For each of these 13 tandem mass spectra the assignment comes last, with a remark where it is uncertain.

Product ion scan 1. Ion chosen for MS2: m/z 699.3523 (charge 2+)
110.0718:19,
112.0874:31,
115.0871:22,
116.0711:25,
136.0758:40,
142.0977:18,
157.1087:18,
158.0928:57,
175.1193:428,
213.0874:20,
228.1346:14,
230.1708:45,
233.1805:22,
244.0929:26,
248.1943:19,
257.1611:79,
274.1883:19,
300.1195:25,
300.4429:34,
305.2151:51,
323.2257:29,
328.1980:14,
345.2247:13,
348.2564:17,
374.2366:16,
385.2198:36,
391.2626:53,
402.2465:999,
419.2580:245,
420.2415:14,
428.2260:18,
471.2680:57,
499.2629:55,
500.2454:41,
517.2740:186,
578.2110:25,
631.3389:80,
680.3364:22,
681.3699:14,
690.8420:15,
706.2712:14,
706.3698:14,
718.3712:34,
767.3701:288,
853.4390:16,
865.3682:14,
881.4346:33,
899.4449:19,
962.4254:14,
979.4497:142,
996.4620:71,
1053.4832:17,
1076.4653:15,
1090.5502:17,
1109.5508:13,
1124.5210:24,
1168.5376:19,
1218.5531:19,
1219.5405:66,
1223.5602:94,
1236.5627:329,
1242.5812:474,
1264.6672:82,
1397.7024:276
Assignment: [+304.2071]-NPDSYN[+0.9840]GAVR (confidence 0.99)
Chemical formula: C53[13C]7H93N15[15N]2O21
Monoisotopic mass: 1396.6907 Da
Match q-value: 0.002
Order not fixed by the main ion series: P2-D3
Fragment annotation: Imm-R-NH3 (112.0874), Imm-Y (136.0758), y1-H2O (157.1087), y1-NH3 (158.0928), y1 (175.1193), int PD (213.0874), int GAV (228.1346), int N[+0.9840]GA (244.0929), y2-NH3 (257.1611), y2 (274.1883), int PDS (300.1195), whole tag (305.2151), y3-NH3 (328.1980), y3 (345.2247), y4-NH3 (385.2198), a1 (391.2626), y4 (402.2465), b1 (419.2580), y5-NH3 (500.2454), y5 (517.2740), int PDSYN[+0.9840] (578.2110), b3 (631.3389), y6 (680.3364), parent-NH3^2 (690.8420), b4 (718.3712), y7 (767.3701), a5 (853.4390), y8-NH3 (865.3682), b5 (881.4346), y9-NH3 (962.4254), y9 (979.4497), b6 (996.4620), b7 (1053.4832), b8 (1124.5210), parent (1397.7024)

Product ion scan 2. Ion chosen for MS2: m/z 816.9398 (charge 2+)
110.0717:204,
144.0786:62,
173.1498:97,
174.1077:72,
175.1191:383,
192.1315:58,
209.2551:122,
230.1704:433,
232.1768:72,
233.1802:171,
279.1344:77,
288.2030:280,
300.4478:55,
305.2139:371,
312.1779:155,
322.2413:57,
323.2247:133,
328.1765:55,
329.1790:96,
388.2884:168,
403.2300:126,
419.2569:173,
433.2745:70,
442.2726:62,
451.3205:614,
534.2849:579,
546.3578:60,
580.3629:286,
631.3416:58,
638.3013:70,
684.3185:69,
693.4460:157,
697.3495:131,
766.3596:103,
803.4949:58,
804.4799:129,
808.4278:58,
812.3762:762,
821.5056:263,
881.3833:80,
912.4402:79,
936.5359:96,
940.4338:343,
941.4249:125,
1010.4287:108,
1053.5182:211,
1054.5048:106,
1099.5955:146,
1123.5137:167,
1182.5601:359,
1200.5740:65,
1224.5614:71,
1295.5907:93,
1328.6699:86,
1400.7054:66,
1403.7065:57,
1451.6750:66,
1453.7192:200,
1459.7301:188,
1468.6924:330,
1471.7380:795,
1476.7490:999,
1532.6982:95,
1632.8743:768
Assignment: [+304.2071]-NDYDQLQ[+0.9840]K[+304.2071] (confidence 0.99)
Chemical formula: C59[13C]14H115N13[15N]4O24
Monoisotopic mass: 1631.8652 Da
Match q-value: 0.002
Order not fixed by the main ion series: none
Fragment annotation: whole tag (305.2139), b1 (419.2569), y1 (451.3205), b2 (534.2849), y2 (580.3629), y3 (693.4460), b3 (697.3495), y4-H2O (803.4949), y4-NH3 (804.4799), parent-NH3^2 (808.4278), b4 (812.3762), y4 (821.5056), a5 (912.4402), y5 (936.5359), b5 (940.4338), b6 (1053.5182), y6 (1099.5955), b7 (1182.5601), parent (1632.8743)

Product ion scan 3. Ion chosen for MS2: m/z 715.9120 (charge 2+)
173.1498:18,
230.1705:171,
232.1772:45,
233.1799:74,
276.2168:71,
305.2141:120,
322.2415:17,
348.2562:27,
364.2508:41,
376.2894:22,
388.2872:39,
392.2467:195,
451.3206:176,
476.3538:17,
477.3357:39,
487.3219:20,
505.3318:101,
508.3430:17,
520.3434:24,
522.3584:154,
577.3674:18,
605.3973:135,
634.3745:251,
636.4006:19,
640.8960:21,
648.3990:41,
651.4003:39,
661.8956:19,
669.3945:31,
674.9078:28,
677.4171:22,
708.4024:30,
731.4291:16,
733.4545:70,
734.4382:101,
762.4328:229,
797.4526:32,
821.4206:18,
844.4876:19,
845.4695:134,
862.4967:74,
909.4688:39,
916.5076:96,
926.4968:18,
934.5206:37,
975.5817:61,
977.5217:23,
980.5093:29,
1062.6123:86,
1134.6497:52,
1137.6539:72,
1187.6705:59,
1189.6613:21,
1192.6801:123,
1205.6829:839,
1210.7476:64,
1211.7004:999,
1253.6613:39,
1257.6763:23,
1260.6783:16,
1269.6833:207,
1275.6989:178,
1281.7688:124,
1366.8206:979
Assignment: [+304.2071]-SLEQM[+15.9949]AK[+304.2071] (confidence 0.99)
Chemical formula: C49[13C]14H109N11[15N]4O19S
Monoisotopic mass: 1429.8096 Da
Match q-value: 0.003
Order not fixed by the main ion series: none
Fragment annotation: whole tag (305.2141), a1 (364.2508), b1 (392.2467), y1 (451.3206), a2 (477.3357), b2-H2O (487.3219), b2 (505.3318), y2 (522.3584), y3-CH4SO (605.3973), b3 (634.3745), y3 (669.3945), y4-CH4SO (733.4545), a4 (734.4382), b4 (762.4328), y4 (797.4526), b5-CH4SO (845.4695), y5-CH4SO (862.4967), b5 (909.4688), b6-CH4SO (916.5076), y5 (926.4968), y6-CH4SO (975.5817), b6 (980.5093)

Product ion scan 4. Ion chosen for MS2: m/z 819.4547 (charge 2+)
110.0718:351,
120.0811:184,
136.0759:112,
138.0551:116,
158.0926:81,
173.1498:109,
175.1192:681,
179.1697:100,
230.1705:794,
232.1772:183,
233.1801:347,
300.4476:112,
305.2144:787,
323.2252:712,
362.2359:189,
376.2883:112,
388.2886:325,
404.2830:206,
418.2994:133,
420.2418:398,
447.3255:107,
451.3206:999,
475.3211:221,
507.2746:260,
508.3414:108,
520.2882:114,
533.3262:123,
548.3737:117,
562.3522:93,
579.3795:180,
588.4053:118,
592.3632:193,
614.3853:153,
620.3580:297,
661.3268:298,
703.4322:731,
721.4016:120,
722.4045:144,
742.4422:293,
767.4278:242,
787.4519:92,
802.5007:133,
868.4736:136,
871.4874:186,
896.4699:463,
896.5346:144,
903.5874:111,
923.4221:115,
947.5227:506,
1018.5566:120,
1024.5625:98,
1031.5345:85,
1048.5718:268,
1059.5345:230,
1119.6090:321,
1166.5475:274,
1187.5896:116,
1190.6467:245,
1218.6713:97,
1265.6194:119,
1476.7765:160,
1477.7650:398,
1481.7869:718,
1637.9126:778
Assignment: [+304.2071]-N[+0.9840]SLFEYQK[+304.2071] (confidence 0.99)
Chemical formula: C63[13C]14H118N12[15N]4O22
Monoisotopic mass: 1636.8958 Da
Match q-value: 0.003
Order not fixed by the main ion series: none
Fragment annotation: Imm-F (120.0811), Imm-Y (136.0759), whole tag (305.2144), b1 (420.2418), y1 (451.3206), b2 (507.2746), y2-NH3 (562.3522), y2 (579.3795), a3 (592.3632), b3 (620.3580), y3 (742.4422), b4 (767.4278), a5 (868.4736), y4 (871.4874), b5 (896.4699), y5 (1018.5566), a6 (1031.5345), b6 (1059.5345), b7 (1187.5896), y7 (1218.6713), parent (1637.9126)

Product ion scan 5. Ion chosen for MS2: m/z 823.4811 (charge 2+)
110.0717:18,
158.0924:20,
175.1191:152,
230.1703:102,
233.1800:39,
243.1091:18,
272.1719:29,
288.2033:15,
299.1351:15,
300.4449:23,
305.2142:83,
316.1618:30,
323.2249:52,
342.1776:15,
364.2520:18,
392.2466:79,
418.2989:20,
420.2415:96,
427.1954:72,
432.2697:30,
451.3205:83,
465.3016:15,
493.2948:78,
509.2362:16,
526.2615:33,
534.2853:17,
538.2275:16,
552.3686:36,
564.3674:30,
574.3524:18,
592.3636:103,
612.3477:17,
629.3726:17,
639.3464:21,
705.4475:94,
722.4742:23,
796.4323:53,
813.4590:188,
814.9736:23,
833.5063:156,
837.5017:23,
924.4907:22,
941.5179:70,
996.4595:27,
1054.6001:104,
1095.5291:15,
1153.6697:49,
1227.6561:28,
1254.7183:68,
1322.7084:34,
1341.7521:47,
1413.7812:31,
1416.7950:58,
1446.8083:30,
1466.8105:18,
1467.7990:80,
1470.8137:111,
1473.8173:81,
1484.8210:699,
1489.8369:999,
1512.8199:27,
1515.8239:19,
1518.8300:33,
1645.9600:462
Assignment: [+304.2071]-STVLQPSNQVLR (confidence 0.99)
Chemical formula: C65[13C]7H125N19[15N]2O22
Monoisotopic mass: 1644.9484 Da
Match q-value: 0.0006
Order not fixed by the main ion series: P6-S7, N8-V10
Fragment annotation: y1-NH3 (158.0924), y1 (175.1191), y2 (288.2033), int PSN (299.1351), whole tag (305.2142), int NQV (342.1776), a1 (364.2520), b1 (392.2466), int QPSN (427.1954), a2 (465.3016), b2 (493.2948), int PSNQV (526.2615), a3 (564.3674), b3-H2O (574.3524), b3 (592.3636), y5-NH3 (612.3477), y5 (629.3726), int PSNQVL (639.3464), b4 (705.4475), y7-NH3 (796.4323), y7 (813.4590), parent-NH3^2 (814.9736), b5 (833.5063), y8-NH3 (924.4907), y8 (941.5179), y9 (1054.6001), y10 (1153.6697), y11 (1254.7183), parent (1645.9600)

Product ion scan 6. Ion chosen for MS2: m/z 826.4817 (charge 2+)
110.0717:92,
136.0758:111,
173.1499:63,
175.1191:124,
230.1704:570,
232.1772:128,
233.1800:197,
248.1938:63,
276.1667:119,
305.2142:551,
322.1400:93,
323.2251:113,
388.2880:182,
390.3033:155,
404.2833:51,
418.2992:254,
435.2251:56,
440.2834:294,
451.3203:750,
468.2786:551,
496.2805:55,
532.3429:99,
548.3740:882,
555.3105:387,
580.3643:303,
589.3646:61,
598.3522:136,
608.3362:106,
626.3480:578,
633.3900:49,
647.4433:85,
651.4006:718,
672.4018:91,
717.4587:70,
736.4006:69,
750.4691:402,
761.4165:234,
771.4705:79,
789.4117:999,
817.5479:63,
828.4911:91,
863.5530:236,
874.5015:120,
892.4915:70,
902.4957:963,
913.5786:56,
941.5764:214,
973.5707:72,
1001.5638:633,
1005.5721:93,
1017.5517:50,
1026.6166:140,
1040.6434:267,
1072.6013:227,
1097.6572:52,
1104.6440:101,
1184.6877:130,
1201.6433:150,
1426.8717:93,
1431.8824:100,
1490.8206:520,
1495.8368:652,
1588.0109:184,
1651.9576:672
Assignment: [+304.2071]-YSAYLVAEK[+304.2071] (confidence 0.99)
Chemical formula: C65[13C]14H124N12[15N]4O21
Monoisotopic mass: 1650.9478 Da
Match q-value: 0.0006
Order not fixed by the main ion series: none
Fragment annotation: Imm-Y (136.0758), whole tag (305.2142), int SAY (322.1400), int SAYL (435.2251), a1 (440.2834), y1 (451.3203), b1 (468.2786), b2 (555.3105), y2 (580.3643), a3 (598.3522), b3-H2O (608.3362), b3 (626.3480), y3-H2O (633.3900), y3 (651.4006), y4 (750.4691), a4 (761.4165), b4 (789.4117), y5 (863.5530), a5 (874.5015), b5 (902.4957), a6 (973.5707), b6 (1001.5638), y6 (1026.6166), b7 (1072.6013), y7 (1097.6572), y8 (1184.6877), b8 (1201.6433), parent (1651.9576)

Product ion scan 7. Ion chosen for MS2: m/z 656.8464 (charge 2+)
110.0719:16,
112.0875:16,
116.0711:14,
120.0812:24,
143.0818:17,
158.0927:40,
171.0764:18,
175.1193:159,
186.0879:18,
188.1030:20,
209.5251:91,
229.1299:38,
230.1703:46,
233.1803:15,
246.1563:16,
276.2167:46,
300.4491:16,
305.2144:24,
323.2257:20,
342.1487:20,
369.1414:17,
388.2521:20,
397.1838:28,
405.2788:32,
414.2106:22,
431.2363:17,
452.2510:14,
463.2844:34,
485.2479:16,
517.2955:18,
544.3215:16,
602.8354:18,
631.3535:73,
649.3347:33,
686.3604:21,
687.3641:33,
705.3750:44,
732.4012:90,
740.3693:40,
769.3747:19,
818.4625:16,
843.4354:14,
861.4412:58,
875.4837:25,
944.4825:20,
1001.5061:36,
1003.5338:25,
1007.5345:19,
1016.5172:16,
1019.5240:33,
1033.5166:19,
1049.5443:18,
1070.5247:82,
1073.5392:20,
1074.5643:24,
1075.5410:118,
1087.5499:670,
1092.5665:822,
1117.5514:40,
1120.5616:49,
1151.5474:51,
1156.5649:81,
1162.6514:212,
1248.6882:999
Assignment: [+304.2071]-M[+15.9949]ETSLGQAR (confidence 0.90)
Chemical formula: C47[13C]7H94N14[15N]2O19S
Monoisotopic mass: 1311.6777 Da
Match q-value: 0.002
Order not fixed by the main ion series: G6-Q7
Fragment annotation: Imm-R-NH3 (112.0875), y1-NH3 (158.0927), y1 (175.1193), y2-NH3 (229.1299), y2 (246.1563), whole tag (305.2144), y4-NH3 (414.2106), y4 (431.2363), b1 (452.2510), b2-CH4SO (517.2955), y5 (544.3215), y6 (631.3535), b4-CH4SO (705.3750), y7 (732.4012), b4 (769.3747), b5-CH4SO (818.4625), y8-H2O (843.4354), y8 (861.4412), b6-CH4SO (875.4837), b7-CH4SO (1003.5338), b8-H2O (1120.5616)

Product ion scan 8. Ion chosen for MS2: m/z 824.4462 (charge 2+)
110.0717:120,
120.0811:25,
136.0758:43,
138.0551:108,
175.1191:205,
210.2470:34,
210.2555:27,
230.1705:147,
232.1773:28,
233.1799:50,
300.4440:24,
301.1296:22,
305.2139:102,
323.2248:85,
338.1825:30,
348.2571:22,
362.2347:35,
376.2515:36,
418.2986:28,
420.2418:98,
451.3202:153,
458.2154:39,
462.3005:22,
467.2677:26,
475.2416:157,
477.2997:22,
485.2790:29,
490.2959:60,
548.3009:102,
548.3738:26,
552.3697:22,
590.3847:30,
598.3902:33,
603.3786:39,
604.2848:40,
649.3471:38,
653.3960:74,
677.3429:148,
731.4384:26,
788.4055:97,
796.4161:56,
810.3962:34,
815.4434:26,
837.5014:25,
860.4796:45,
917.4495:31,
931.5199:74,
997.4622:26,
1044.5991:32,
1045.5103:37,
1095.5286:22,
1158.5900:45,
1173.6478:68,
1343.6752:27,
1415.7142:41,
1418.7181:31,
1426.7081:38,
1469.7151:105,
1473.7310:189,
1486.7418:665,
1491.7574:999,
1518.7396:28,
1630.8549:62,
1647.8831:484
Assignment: [+304.2071]-GQLQEAIEHYR (confidence 0.99)
Chemical formula: C66[13C]7H115N19[15N]2O22
Monoisotopic mass: 1646.8701 Da
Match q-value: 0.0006
Order not fixed by the main ion series: none
Fragment annotation: Imm-H (110.0717), Imm-Y (136.0758), y1 (175.1191), whole tag (305.2139), y2 (338.1825), b1 (362.2347), y3-NH3 (458.2154), a2 (462.3005), y3 (475.2416), b2 (490.2959), b3 (603.3786), y4 (604.2848), b4 (731.4384), y6 (788.4055), parent-H2O^2 (815.4434), b5 (860.4796), y7 (917.4495), b6 (931.5199), b7 (1044.5991), y8 (1045.5103), y9 (1158.5900), b8 (1173.6478), parent (1647.8831)

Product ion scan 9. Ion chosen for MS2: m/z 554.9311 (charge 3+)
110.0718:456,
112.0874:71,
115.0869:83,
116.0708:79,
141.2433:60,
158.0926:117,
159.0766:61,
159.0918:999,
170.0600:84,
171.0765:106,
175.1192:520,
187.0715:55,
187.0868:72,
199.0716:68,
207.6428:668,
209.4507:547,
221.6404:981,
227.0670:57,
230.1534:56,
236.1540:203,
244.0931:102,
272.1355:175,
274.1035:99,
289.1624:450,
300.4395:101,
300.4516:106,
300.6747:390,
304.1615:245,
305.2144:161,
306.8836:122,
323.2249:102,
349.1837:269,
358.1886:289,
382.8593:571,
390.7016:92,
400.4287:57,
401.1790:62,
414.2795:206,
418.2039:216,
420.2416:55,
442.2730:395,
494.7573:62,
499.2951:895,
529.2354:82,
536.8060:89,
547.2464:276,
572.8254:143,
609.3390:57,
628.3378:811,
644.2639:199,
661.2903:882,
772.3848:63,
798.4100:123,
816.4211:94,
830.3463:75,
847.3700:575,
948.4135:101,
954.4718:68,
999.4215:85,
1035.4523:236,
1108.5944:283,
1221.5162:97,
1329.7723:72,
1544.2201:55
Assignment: [+304.2071]-HGESTWNQ[+0.9840]ENR (confidence 0.98)
Chemical formula: C63[13C]7H104N20[15N]2O25
Monoisotopic mass: 1661.7719 Da
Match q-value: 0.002
Order not fixed by the main ion series: none
Fragment annotation: Imm-H (110.0718), Imm-R-NH3 (112.0874), y1-NH3 (158.0926), int GE-CO (159.0766), Imm-W (159.0918), y1 (175.1192), int GE (187.0715), b1^2 (221.6404), int NQ[+0.9840] (244.0931), y2-NH3 (272.1355), int GES (274.1035), y2 (289.1624), whole tag (305.2144), b4-H2O^2 (349.1837), b4^2 (358.1886), y3-NH3 (401.1790), a1 (414.2795), y3 (418.2039), b1 (442.2730), b2 (499.2951), y4-H2O (529.2354), y4 (547.2464), b3 (628.3378), y5-NH3 (644.2639), y5 (661.2903), b5-H2O (798.4100), b5 (816.4211), y6-NH3 (830.3463), y6 (847.3700), y7 (948.4135), y8 (1035.4523), y10 (1221.5162)

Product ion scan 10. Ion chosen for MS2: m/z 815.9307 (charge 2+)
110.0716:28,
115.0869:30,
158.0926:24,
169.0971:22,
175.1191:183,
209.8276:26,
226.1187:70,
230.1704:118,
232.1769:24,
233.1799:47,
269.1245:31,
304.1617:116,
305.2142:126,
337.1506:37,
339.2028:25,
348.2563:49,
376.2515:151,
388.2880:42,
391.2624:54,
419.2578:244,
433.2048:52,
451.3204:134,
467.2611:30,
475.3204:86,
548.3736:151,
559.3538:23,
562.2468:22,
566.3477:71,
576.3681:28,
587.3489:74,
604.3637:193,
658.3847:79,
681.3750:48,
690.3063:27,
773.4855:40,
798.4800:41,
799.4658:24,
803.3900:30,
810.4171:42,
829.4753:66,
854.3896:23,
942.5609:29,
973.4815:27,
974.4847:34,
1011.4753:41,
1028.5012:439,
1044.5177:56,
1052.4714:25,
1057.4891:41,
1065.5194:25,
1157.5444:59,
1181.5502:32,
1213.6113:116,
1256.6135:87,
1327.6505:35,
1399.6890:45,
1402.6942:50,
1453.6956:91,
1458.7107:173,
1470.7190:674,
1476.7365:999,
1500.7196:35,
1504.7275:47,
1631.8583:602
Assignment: [+304.2071]-NPAAYEN[+0.9840]DK[+304.2071] (confidence 0.90)
Chemical formula: C59[13C]14H113N13[15N]4O24
Monoisotopic mass: 1629.8495 Da
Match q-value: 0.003
Order not fixed by the main ion series: P2-A3
Fragment annotation: whole tag (305.2142), a1 (391.2624), b1 (419.2578), y1 (451.3204), a3 (559.3538), y2 (566.3477), b3 (587.3489), b4 (658.3847), y3 (681.3750), y4 (810.4171), y5 (973.4815), y6 (1044.5177), b7 (1065.5194)

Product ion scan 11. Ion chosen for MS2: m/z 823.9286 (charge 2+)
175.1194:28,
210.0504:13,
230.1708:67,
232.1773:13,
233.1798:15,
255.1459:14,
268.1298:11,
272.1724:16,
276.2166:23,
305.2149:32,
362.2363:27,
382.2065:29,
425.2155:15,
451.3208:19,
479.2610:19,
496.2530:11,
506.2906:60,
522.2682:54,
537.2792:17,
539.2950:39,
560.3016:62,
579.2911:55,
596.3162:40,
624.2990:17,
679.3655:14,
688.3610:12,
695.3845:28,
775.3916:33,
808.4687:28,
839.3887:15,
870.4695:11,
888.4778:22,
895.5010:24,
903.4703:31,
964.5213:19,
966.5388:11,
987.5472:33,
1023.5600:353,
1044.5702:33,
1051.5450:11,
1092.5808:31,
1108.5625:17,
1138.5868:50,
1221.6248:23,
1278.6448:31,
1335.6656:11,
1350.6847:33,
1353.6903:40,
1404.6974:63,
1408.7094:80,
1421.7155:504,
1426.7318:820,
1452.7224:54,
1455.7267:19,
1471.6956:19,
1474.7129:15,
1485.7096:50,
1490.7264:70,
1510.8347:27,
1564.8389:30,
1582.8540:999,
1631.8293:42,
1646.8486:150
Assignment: [+304.2071]-GM[+15.9949]DGASIVGPP[+15.9949]GPR (confidence 0.70) / something else (confidence 0.30)
Fragment annotation: y1 (175.1194), y2-NH3 (255.1459), y2 (272.1724), whole tag (305.2149), b1 (362.2363), y4-NH3 (425.2155), y5-NH3 (522.2682), y5 (539.2950), b3-CH4SO (560.3016), y6-NH3 (579.2911), y6 (596.3162), b3 (624.2990), b5-CH4SO (688.3610), y7 (695.3845), b6-CH4SO (775.3916), y8 (808.4687), b6 (839.3887), b7-CH4SO (888.4778), y9 (895.5010), y10 (966.5388), b8-CH4SO (987.5472), y11 (1023.5600), b9-CH4SO (1044.5702), b8 (1051.5450), b9 (1108.5625), y12 (1138.5868), y13-CH4SO (1221.6248), parent (1646.8486)

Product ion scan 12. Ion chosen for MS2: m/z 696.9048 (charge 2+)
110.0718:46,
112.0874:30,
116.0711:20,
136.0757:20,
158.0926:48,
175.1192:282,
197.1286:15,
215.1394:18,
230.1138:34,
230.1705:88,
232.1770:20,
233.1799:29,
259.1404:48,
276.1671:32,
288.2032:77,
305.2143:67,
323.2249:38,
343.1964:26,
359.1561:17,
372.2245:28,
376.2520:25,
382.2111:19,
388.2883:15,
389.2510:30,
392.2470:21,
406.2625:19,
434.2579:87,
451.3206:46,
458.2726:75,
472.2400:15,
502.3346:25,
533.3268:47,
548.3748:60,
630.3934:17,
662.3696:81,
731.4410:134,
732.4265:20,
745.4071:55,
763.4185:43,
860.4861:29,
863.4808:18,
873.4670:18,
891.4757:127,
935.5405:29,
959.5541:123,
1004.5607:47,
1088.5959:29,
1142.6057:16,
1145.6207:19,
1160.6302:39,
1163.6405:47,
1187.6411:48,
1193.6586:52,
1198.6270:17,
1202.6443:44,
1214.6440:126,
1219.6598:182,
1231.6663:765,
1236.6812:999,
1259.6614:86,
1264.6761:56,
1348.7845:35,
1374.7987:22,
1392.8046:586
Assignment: [+304.2071]-EVETQILTR (confidence 0.99)
Chemical formula: C54[13C]7H106N14[15N]2O20
Monoisotopic mass: 1391.7945 Da
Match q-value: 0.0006
Order not fixed by the main ion series: none
Fragment annotation: Imm-R-NH3 (112.0874), y1-NH3 (158.0926), y1 (175.1192), y2-NH3 (259.1404), y2 (276.1671), whole tag (305.2143), int TQI (343.1964), int ETQ (359.1561), y3-NH3 (372.2245), y3 (389.2510), a1 (406.2625), b1 (434.2579), int ETQI (472.2400), y4 (502.3346), b2 (533.3268), y5 (630.3934), b3 (662.3696), y6 (731.4410), b4-H2O (745.4071), b4 (763.4185), y7 (860.4861), a5 (863.4808), b5-H2O (873.4670), b5 (891.4757), y8 (959.5541), b6 (1004.5607), parent (1392.8046)

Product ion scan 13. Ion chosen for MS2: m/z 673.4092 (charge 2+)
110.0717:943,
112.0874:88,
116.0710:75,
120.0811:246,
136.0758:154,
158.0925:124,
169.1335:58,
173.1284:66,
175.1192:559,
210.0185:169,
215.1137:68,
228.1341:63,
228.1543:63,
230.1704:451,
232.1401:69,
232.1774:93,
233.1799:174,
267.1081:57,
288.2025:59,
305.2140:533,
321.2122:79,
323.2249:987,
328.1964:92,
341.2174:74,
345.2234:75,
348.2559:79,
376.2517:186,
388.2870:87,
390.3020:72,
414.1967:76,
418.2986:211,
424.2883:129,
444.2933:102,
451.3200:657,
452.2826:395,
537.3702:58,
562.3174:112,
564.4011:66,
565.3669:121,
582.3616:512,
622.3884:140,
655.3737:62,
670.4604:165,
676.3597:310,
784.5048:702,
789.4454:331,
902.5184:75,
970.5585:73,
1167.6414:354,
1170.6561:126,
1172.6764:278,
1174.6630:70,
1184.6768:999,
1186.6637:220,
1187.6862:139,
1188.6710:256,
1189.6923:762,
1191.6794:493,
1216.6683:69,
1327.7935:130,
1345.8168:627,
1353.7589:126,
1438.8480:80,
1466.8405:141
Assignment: [+304.2071]-AAN[+0.9840]NLIVLGR (confidence 0.98)
Chemical formula: C53[13C]7H105N15[15N]2O17
Monoisotopic mass: 1344.8050 Da
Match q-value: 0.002
Order not fixed by the main ion series: A2-N3
Fragment annotation: Imm-R-NH3 (112.0874), y1-NH3 (158.0925), y1 (175.1192), y2-NH3 (215.1137), y2 (232.1401), whole tag (305.2140), y3-NH3 (328.1964), int NLI (341.2174), y3 (345.2234), a1 (348.2559), b1 (376.2517), int AN[+0.9840]NL (414.1967), y4 (444.2933), b3 (562.3174), y6 (670.4604), b4 (676.3597), y7 (784.5048), b5 (789.4454), b6 (902.5184), y9 (970.5585), parent (1345.8168)

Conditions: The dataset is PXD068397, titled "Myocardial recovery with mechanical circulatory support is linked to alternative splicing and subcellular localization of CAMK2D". Source species: Homo sapiens. Enzyme: trypsin. What were the spectra measured on? Q Exactive HF-X. Charge deconvolution was applied to those fragments whose charge was readable.